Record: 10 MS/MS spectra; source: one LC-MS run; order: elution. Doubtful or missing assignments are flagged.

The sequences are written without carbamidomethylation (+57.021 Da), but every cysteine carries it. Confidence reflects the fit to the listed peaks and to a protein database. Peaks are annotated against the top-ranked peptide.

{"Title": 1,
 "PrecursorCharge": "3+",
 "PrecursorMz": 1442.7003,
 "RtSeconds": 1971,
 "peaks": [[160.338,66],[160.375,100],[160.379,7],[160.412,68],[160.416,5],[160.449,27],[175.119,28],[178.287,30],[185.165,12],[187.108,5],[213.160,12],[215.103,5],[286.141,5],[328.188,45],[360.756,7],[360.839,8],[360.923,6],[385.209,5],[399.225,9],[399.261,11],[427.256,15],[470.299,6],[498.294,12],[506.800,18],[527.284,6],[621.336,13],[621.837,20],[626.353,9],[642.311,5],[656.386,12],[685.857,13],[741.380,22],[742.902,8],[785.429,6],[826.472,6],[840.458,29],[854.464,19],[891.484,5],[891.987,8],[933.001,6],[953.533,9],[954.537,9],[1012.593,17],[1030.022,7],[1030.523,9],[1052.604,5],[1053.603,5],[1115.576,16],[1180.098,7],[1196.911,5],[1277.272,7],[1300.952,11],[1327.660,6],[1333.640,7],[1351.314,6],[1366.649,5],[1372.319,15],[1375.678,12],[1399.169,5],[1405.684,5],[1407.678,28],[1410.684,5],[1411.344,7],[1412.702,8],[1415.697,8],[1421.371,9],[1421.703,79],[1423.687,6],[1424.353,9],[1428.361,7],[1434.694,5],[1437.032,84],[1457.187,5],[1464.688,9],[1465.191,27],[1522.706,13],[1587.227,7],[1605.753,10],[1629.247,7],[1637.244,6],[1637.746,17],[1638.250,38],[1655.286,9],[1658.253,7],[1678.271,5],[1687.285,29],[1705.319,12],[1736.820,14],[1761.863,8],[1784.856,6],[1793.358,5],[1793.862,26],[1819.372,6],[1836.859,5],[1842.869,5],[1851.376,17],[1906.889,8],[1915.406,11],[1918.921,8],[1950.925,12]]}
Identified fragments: {"175.119": "y(1)", "185.165": "a(2)", "213.160": "b(2)", "286.141": "internal-DVA", "328.188": "b(3)", "385.209": "internal-VDVA", "399.225": "internal-VIEG", "399.261": "a(4)", "427.256": "b(4)", "470.299": "a(5)", "498.294": "b(5)", "506.800": "y(8)++", "621.336": "y(11)++", "621.837": "y(11)++ isotope", "626.353": "b(6)", "656.386": "y(5)", "685.857": "y(12)++", "741.380": "b(7)", "785.429": "y(6)", "826.472": "a(8)", "840.458": "y(15)++", "854.464": "b(8)", "953.533": "b(9)", "954.537": "b(9) isotope", "1012.593": "y(8)", "1030.022": "y(18)++", "1030.523": "y(18)++ isotope", "1052.604": "b(10)", "1053.603": "b(10) isotope", "1464.688": "y(26)++", "1465.191": "y(26)++ isotope", "1637.244": "y(29)++", "1637.746": "y(29)++ isotope", "1638.250": "y(29)++ 2nd isotope", "1678.271": "y(30)-NH3++"}
Best candidate: LVDVAQDLVVTEDDCGTHEGIMM[Oxidation]TPVIEGGDVKEPLRDR with an M+1 precursor - toss-up; else LVDVAQDLVVTEDDCGTHEGIM[Oxidation]MTPVIEGGDVKEPLRDR with an M+1 precursor - toss-up
The peaks do not settle the modification site.
Species: Escherichia coli; Observed mass: 4325.079 Da (M+1 peak)

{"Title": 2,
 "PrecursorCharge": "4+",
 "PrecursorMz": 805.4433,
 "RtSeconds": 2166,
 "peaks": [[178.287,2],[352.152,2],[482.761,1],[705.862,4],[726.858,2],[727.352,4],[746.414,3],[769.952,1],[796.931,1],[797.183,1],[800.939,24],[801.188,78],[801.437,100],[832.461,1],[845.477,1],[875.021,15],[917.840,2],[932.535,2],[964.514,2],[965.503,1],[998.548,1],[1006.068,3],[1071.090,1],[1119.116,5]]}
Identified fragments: {"352.152": "b(3)-NH3", "482.761": "b(8)-H2O++", "726.858": "b(12)-H2O++", "727.352": "b(12)-NH3++", "746.414": "y(19)+++", "769.952": "y(13)++", "800.939": "parent-H2O++++", "801.188": "parent-NH3++++", "801.437": "parent-NH3++++ isotope", "845.477": "y(7)", "875.021": "y(15)++", "917.840": "y(23)+++", "932.535": "y(16)++", "964.514": "b(8)-H2O", "965.503": "b(8)-NH3", "998.548": "y(25)+++", "1006.068": "y(17)++", "1119.116": "y(19)++"}
Best candidate: QPE[Methyl]VKEEKPEFDPILLRPVDDLELTVR - long shot; else QPEVKEE[Methyl]KPEFDPILLRPVDDLELTVR - long shot; else QPEVKE[Methyl]EKPEFDPILLRPVDDLELTVR - long shot
The peaks do not settle the modification site.
Observed mass: 3217.744 Da

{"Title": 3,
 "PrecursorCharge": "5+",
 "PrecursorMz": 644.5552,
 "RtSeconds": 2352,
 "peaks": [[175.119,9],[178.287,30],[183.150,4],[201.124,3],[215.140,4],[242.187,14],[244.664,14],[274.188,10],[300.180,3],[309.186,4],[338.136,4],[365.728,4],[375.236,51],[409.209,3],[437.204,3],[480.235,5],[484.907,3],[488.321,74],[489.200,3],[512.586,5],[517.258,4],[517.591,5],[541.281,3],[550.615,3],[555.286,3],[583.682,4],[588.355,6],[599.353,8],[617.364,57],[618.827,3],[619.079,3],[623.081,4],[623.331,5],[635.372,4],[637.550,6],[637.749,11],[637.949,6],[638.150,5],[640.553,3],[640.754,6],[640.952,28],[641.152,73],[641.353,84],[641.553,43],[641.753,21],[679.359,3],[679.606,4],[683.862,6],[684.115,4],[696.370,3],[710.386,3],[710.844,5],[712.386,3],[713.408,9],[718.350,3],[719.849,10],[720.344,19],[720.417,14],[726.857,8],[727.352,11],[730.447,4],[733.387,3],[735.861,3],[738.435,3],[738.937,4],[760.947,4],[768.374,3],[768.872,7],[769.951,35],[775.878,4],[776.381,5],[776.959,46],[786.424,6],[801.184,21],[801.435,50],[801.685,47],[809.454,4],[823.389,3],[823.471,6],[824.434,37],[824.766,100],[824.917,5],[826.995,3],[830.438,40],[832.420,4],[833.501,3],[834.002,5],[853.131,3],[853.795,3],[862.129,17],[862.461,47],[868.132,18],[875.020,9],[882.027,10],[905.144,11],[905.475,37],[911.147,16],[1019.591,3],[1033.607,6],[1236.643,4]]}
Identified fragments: none
Best candidate: not identified
Observed mass: 3217.740 Da

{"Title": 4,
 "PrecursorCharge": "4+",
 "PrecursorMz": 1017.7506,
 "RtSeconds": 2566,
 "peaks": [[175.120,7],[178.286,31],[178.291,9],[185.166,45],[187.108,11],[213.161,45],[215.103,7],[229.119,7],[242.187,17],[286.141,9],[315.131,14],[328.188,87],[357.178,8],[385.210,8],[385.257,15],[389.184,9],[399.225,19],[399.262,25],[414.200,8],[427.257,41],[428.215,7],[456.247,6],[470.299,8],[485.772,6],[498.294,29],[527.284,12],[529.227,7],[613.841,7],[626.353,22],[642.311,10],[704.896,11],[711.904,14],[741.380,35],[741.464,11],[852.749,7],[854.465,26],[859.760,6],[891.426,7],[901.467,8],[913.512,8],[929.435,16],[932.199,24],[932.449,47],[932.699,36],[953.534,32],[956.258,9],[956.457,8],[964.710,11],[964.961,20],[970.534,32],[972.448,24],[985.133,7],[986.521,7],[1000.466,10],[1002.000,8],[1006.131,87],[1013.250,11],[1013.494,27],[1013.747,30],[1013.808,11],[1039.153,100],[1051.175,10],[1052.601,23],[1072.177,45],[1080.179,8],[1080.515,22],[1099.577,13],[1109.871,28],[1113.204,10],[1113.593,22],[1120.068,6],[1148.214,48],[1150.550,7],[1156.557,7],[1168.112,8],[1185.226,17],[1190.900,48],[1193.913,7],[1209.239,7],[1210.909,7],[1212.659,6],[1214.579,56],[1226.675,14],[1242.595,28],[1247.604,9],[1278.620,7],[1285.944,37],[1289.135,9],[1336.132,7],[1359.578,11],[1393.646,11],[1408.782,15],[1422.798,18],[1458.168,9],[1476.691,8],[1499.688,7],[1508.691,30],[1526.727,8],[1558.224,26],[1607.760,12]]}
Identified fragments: {"175.120": "y(1)", "185.166": "a(2)", "187.108": "internal-VD-CO", "213.161": "b(2)", "215.103": "internal-VD", "229.119": "internal-DL", "286.141": "internal-DVA", "315.131": "internal-AQD", "328.188": "b(3)", "357.178": "internal-QDL", "385.210": "internal-VDVA", "385.257": "y(3)", "399.262": "a(4)", "414.200": "internal-DVAQ", "427.257": "b(4)", "428.215": "internal-AQDL", "456.247": "internal-QDLV", "470.299": "a(5)", "485.772": "y(9)++", "498.294": "b(5)", "613.841": "y(11)++", "626.353": "b(6)", "711.904": "y(13)++", "741.380": "b(7)", "741.464": "y(6)", "852.749": "y(23)+++", "854.465": "b(8)", "901.467": "y(16)++", "913.512": "y(8)", "929.435": "y(25)+++", "953.534": "b(9)", "964.710": "y(35)++++", "964.961": "y(35)++++ isotope", "970.534": "y(9)", "972.448": "y(26)+++", "986.521": "y(18)++", "1006.131": "y(27)+++", "1013.250": "parent-H2O++++", "1013.494": "parent-NH3++++", "1013.747": "parent-NH3++++ isotope", "1039.153": "y(28)+++", "1052.601": "b(10)", "1072.177": "y(29)+++", "1109.871": "y(30)+++", "1113.593": "y(10)", "1148.214": "y(31)+++", "1190.900": "y(32)+++", "1214.579": "y(33)+++", "1226.675": "y(11)", "1247.604": "y(34)+++", "1278.620": "y(23)++", "1285.944": "y(35)+++", "1336.132": "y(24)++", "1393.646": "y(25)++", "1422.798": "y(13)", "1458.168": "y(26)++", "1476.691": "y(27)-CH4SO++", "1499.688": "y(27)-H2O++", "1508.691": "y(27)++", "1558.224": "y(28)++", "1607.760": "y(29)++"}
Best candidate: LVDVAQDLVVTEDDCGTHEGIMM[Oxidation]TPVIE[Methyl]GGDVKEPLR - toss-up; else LVDVAQDLVVTEDDCGTHEGIM[Oxidation]MTPVIE[Methyl]GGDVKEPLR - toss-up
The peaks do not settle the modification site.
Species: Escherichia coli; Observed mass: 4066.973 Da

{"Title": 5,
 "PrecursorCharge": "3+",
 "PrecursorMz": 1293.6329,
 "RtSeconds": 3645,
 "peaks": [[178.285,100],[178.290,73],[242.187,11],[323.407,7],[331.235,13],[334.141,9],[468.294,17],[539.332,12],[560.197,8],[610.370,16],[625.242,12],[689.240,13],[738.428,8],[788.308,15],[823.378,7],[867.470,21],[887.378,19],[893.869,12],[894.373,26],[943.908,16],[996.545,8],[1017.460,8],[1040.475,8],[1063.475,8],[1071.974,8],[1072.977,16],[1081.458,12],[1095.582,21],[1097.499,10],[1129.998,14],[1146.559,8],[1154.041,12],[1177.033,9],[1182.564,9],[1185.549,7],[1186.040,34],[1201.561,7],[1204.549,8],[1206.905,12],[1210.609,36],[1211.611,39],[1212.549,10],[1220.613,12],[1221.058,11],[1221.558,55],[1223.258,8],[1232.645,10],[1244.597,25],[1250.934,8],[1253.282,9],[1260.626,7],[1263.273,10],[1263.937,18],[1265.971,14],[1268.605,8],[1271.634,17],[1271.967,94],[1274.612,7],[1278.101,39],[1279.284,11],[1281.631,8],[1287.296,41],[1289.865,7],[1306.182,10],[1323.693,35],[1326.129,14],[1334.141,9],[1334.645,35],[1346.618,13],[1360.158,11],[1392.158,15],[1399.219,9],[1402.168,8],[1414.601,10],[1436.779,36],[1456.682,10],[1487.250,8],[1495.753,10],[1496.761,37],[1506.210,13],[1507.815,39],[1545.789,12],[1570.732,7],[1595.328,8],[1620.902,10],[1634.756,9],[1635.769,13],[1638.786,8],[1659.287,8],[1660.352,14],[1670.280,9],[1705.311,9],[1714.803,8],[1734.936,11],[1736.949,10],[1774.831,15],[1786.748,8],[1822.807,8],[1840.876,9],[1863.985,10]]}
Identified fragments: {"242.187": "y(2)-H2O", "331.235": "y(3)", "468.294": "y(4)", "539.332": "y(5)", "560.197": "b(5)", "610.370": "y(6)", "625.242": "b(6)-CH4SO", "689.240": "b(6)", "738.428": "y(7)", "788.308": "b(7)", "823.378": "b(8)-CH4SO", "867.470": "y(8)", "887.378": "b(8)", "894.373": "b(15)++", "943.908": "b(16)++", "996.545": "y(18)++", "1017.460": "b(10)-CH4SO", "1063.475": "b(18)-H2O++", "1081.458": "b(10)", "1095.582": "y(10)", "1177.033": "b(20)-H2O++", "1186.040": "b(20)++", "1210.609": "y(11)", "1211.611": "y(11) isotope", "1212.549": "b(21)-H2O++", "1221.558": "b(21)++", "1232.645": "y(22)++", "1271.967": "parent-CH4SO+++", "1278.101": "b(22)++", "1287.296": "parent-H2O+++", "1306.182": "y(23)++", "1323.693": "y(12)", "1326.129": "b(23)-NH3++", "1334.645": "b(23)++", "1392.158": "b(24)++", "1399.219": "y(24)++", "1414.601": "b(12)", "1436.779": "y(13)", "1456.682": "b(25)++", "1487.250": "y(26)-H2O++", "1506.210": "b(26)++", "1507.815": "y(14)", "1545.789": "y(27)++", "1570.732": "b(27)++", "1595.328": "y(28)++", "1620.902": "y(15)", "1634.756": "b(28)++", "1670.280": "b(29)++", "1734.936": "y(16)", "1863.985": "y(17)"}
Best candidate: M[Oxidation]SMGHEVVGHWFN[Deamidated]EEVKENLALLDEVEQAAHALK with an M+1 precursor - likely; else MSM[Oxidation]GHEVVGHWFNEEVKENLALLDEVEQAAHALK with an M+2 precursor - long shot
Species: Escherichia coli; Observed mass: 3877.877 Da (M+1 peak)

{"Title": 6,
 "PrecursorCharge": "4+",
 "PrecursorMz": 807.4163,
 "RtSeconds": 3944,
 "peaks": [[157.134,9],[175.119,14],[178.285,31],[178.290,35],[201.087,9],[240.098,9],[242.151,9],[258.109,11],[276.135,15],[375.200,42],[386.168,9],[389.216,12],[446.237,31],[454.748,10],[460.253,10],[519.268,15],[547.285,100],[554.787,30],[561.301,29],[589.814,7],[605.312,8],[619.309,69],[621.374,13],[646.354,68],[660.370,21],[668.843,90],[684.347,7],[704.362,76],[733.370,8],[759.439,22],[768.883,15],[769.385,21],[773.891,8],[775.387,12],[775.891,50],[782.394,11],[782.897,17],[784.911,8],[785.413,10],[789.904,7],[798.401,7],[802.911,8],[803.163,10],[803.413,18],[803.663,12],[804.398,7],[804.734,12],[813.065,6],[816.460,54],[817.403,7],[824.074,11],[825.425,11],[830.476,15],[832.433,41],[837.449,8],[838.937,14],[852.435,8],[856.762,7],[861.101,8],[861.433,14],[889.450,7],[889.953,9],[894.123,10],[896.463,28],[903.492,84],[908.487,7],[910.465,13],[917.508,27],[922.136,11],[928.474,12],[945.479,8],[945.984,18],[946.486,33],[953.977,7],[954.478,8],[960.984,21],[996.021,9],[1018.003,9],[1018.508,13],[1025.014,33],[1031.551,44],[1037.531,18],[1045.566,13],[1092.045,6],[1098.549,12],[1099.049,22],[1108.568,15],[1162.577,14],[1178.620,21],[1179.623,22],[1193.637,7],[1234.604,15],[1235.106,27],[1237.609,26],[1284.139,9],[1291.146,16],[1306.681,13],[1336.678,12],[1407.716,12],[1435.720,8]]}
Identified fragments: {"175.119": "y(1)", "201.087": "internal-EA", "240.098": "internal-QE-H2O", "242.151": "internal-IQ", "258.109": "internal-QE", "276.135": "internal-QF", "375.200": "y(3)", "386.168": "internal-QEQ", "446.237": "y(4)", "454.748": "b(8)++", "519.268": "b(9)++", "547.285": "y(5)", "554.787": "b(10)++", "589.814": "y(11)++", "619.309": "b(11)++", "621.374": "b(5)", "646.354": "y(6)", "668.843": "b(12)++", "704.362": "b(13)++", "759.439": "y(7)", "775.387": "b(20)+++", "775.891": "b(14)++", "782.394": "y(14)++", "782.897": "y(14)++ isotope", "802.911": "parent-H2O++++", "803.163": "parent-NH3++++", "803.413": "parent-NH3++++ isotope", "803.663": "parent-NH3++++ 2nd isotope", "804.398": "b(21)+++", "804.734": "b(21)+++ isotope", "816.460": "y(8)", "832.433": "b(15)++", "837.449": "b(7)", "838.937": "y(15)++", "861.101": "b(23)+++", "861.433": "b(23)+++ isotope", "894.123": "b(24)+++", "896.463": "b(16)++", "903.492": "y(9)", "908.487": "b(8)", "910.465": "y(16)++", "945.984": "y(17)++", "946.486": "y(17)++ isotope", "960.984": "b(17)++", "1025.014": "b(18)++", "1031.551": "y(10)", "1037.531": "b(9)", "1098.549": "b(19)++", "1099.049": "b(19)++ isotope", "1108.568": "b(10)", "1162.577": "b(20)++", "1178.620": "y(11)", "1179.623": "y(11) isotope", "1234.604": "b(22)++", "1235.106": "b(22)++ isotope", "1237.609": "b(11)", "1291.146": "b(23)++", "1306.681": "y(12)", "1336.678": "b(12)", "1407.716": "b(13)", "1435.720": "y(13)"}
Best candidate: KHEIISEAEAEVAE[Methyl]IQEQFQSGLVTAGE[Methyl]R - very likely
Species: Escherichia coli; Observed mass: 3225.636 Da

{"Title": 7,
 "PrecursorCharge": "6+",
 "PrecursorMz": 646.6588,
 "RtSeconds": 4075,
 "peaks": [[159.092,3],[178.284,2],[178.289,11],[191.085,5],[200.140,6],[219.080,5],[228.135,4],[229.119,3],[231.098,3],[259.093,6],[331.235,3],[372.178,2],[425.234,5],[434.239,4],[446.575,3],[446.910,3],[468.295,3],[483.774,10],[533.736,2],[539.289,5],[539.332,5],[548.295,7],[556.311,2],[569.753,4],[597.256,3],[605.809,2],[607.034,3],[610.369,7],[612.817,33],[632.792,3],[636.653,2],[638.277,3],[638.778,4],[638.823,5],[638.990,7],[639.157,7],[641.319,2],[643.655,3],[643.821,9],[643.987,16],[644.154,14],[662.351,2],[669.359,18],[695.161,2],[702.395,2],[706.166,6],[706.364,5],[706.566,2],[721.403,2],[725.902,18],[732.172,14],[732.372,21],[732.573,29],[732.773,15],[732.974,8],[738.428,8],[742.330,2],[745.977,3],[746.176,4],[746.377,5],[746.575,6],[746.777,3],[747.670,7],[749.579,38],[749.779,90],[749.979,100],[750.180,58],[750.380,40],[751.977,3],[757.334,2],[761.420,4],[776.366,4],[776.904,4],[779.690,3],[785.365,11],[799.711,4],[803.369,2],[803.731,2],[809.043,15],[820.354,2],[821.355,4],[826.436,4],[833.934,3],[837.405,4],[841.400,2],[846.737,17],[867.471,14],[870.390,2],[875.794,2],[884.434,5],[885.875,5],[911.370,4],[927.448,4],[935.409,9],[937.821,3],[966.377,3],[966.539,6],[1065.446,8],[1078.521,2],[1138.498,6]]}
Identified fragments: none
Best candidate: not identified
Observed mass: 3873.909 Da

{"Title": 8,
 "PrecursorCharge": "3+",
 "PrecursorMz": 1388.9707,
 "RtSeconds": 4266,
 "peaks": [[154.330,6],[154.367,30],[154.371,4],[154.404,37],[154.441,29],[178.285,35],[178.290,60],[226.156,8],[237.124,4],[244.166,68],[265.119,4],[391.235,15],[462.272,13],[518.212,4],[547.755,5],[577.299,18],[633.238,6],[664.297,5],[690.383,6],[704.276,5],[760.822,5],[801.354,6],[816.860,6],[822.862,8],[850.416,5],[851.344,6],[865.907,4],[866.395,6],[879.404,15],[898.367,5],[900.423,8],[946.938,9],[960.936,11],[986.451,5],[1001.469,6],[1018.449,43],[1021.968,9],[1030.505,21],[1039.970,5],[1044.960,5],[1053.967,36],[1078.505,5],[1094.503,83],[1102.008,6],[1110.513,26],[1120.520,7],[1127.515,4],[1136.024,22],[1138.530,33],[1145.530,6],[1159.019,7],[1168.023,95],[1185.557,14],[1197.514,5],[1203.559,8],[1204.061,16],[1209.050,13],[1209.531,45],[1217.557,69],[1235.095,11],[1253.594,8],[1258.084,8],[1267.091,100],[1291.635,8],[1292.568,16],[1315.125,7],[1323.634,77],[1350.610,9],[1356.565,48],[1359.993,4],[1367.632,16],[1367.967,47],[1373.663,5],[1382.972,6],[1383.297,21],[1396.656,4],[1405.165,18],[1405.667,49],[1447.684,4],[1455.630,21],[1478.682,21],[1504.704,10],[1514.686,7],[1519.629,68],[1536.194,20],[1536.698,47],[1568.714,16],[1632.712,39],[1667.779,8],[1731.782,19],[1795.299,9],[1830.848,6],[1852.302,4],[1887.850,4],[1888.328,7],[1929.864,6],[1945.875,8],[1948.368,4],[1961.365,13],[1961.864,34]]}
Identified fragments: {"226.156": "y(2)-H2O", "237.124": "a(2)", "244.166": "y(2)", "265.119": "b(2)", "391.235": "y(3)", "462.272": "y(4)", "577.299": "y(5)", "664.297": "b(6)", "690.383": "y(6)", "801.354": "b(7)", "816.860": "y(13)++", "822.862": "b(14)++", "850.416": "y(7)", "866.395": "y(14)++", "879.404": "b(15)++", "900.423": "b(8)", "960.936": "b(16)++", "1001.469": "b(9)", "1018.449": "b(17)++", "1044.960": "b(18)-H2O++", "1053.967": "b(18)++", "1120.520": "b(10)-H2O", "1138.530": "b(10)", "1159.019": "b(20)-H2O++", "1168.023": "b(20)++", "1209.050": "b(21)-NH3++", "1217.557": "b(21)++", "1258.084": "b(22)-H2O++", "1267.091": "b(22)++", "1315.125": "b(23)-NH3++", "1323.634": "b(23)++", "1350.610": "b(12)", "1356.565": "y(11)", "1367.632": "parent-CH4SO+++", "1367.967": "parent-CH4SO+++ isotope", "1382.972": "parent-H2O+++", "1383.297": "parent-NH3+++", "1396.656": "b(24)-NH3++", "1405.165": "b(24)++", "1405.667": "b(24)++ isotope", "1519.629": "y(12)", "1632.712": "y(13)", "1731.782": "y(14)", "1830.848": "y(15)", "1852.302": "b(31)++", "1945.875": "y(16)", "1961.365": "b(33)++", "1961.864": "b(33)++ isotope"}
Best candidate: TYLNGDHVTHPDFM[Oxidation]LYDALDVVLYMDPM[Dioxidation]CLDAFPK - toss-up; else TYLNGDHVTHPDFM[Oxidation]LYDALDVVLYM[Dioxidation]DPMCLDAFPK - toss-up
The peaks do not settle the modification site.
Species: Schistosoma japonicum; Observed mass: 4163.890 Da

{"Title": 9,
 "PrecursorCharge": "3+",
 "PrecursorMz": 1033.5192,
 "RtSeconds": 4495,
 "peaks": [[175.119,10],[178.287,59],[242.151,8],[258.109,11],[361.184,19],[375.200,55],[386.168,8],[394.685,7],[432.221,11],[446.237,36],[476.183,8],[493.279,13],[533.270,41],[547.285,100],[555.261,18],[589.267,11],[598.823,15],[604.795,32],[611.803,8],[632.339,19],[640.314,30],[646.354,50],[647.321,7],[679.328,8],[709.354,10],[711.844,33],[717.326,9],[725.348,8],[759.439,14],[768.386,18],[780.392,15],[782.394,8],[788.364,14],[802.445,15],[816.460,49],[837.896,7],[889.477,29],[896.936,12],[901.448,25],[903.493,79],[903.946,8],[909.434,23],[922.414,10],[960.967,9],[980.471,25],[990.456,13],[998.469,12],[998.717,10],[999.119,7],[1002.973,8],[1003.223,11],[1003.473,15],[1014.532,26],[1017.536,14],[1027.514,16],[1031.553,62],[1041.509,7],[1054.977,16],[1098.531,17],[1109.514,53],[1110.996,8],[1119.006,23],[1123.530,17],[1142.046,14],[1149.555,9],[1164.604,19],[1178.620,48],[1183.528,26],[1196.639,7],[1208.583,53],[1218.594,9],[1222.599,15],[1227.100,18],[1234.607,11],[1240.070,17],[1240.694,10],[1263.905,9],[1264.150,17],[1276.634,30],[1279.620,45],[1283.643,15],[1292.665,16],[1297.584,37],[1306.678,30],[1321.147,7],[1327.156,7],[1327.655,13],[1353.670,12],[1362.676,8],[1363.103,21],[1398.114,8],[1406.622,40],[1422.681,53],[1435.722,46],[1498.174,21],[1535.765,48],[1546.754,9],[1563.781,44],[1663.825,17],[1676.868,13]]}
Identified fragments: {"175.119": "y(1)", "242.151": "internal-IQ", "258.109": "internal-QE", "375.200": "y(3)", "386.168": "internal-QEQ", "446.237": "y(4)", "493.279": "b(4)", "547.285": "y(5)", "555.261": "b(10)++", "604.795": "b(11)++", "640.314": "b(12)++", "646.354": "y(6)", "709.354": "b(6)", "711.844": "b(13)++", "759.439": "y(7)", "768.386": "b(14)++", "780.392": "b(7)", "782.394": "y(14)++", "816.460": "y(8)", "896.936": "b(16)++", "903.493": "y(9)", "909.434": "b(8)", "960.967": "b(17)++", "980.471": "b(9)", "1014.532": "y(10)-NH3", "1027.514": "parent-H2O+++", "1031.553": "y(10)", "1098.531": "b(19)++", "1109.514": "b(10)", "1142.046": "b(20)++", "1178.620": "y(11)", "1208.583": "b(11)", "1218.594": "b(22)-NH3++", "1227.100": "b(22)++", "1276.634": "b(23)++", "1279.620": "b(12)", "1306.678": "y(12)", "1327.156": "b(24)++", "1327.655": "b(24)++ isotope", "1353.670": "b(25)-H2O++", "1362.676": "b(25)++", "1422.681": "b(13)", "1435.722": "y(13)", "1535.765": "b(14)", "1546.754": "y(14)-NH3", "1563.781": "y(14)", "1663.825": "b(15)", "1676.868": "y(15)"}
Best candidate: HEIISEAEAEVAE[Methyl]IQEQFQSGLVTAGE[Methyl]R - very likely
Species: Escherichia coli; Observed mass: 3097.536 Da

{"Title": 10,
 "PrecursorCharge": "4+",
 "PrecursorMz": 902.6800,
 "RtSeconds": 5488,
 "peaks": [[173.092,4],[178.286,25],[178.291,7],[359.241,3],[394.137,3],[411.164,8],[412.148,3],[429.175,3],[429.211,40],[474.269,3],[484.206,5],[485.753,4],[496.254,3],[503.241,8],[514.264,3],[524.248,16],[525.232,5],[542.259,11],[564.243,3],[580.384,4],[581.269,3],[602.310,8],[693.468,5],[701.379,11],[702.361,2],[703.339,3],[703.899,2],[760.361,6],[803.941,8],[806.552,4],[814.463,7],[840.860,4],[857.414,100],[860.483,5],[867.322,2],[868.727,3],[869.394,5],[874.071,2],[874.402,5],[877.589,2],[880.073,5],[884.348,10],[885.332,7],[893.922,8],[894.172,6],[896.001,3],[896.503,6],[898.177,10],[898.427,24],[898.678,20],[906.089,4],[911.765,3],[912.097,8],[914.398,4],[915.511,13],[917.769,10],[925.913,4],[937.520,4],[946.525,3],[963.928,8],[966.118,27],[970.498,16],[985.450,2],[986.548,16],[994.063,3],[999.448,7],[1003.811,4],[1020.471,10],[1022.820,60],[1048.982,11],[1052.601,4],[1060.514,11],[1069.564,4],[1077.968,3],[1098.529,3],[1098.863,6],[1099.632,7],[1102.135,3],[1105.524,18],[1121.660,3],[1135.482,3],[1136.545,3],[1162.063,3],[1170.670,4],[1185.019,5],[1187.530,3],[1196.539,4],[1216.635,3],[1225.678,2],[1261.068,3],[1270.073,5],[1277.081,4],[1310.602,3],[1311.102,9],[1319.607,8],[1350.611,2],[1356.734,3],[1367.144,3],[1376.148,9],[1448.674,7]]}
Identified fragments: {"173.092": "a(2)", "359.241": "y(3)", "411.164": "b(4)-H2O", "412.148": "b(4)-NH3", "429.175": "b(4)", "429.211": "y(8)++", "474.269": "y(4)", "484.206": "internal-PDGVD", "485.753": "y(9)++", "514.264": "a(5)", "524.248": "b(5)-H2O", "525.232": "b(5)-NH3", "542.259": "b(5)", "581.269": "b(6)-H2O", "703.339": "y(6)", "760.361": "y(7)", "857.414": "y(8)", "898.177": "parent-H2O++++", "898.427": "parent-NH3++++", "898.678": "parent-NH3++++ isotope", "970.498": "y(9)", "1069.564": "y(10)", "1077.968": "y(20)++", "1135.482": "y(21)++", "1185.019": "y(22)++", "1216.635": "y(11)", "1277.081": "y(24)++", "1350.611": "y(25)++", "1448.674": "y(27)++"}
Best candidate: EANNLGIPVFAIVDTNSDPDGVDFVIPGNDDAIR, carrying a calcium ion in place of two protons (+37.947 Da) at an undetermined site - toss-up
Observed mass: 3606.691 Da

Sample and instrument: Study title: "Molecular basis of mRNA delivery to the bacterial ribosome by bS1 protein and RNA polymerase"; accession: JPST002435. Sample origin: Escherichia coli. Whole-cell cross-linking of E. coli, RpoB pull-down, digestion, peptide size-exclusion chromatography fractionation; LC-MS/MS on Orbitrap Fusion Lumos. Sample conditions: fraction: peptide SEC fraction 5. Protein digestion was performed with trypsin. For these measurements the instrument was Orbitrap Fusion Lumos and fragmentation was done by HCD.